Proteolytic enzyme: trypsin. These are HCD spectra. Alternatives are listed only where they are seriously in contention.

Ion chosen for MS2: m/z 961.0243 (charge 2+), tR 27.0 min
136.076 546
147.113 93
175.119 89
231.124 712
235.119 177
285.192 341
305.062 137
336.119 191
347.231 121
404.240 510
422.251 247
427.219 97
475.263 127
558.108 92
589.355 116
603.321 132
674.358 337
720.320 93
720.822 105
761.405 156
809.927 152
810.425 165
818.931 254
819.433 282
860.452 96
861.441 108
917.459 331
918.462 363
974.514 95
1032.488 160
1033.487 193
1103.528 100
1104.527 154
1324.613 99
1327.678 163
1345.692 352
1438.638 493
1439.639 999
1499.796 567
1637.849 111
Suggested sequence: VK[+57.0215]HPSEIVNVGDEITVK, outside chance, 30%; or [+57.0215]-VKHPSEIVNVGDEITVK, outside chance, 10%
Same sequence; the site is what is uncertain.
Observed mass: 1920.034 Da
Peak labels (top candidate): {"147.113": "y1", "347.231": "y3", "589.355": "y5", "761.405": "y7", "974.514": "y9", "1499.796": "y14", "818.931": "y15²⁺", "285.192": "b2", "422.251": "b3", "809.927": "y15-H2O²⁺", "810.425": "y15-NH3²⁺", "404.240": "b3-H2O", "427.219": "int. PSEI", "819.433": "y15²⁺ 13C"}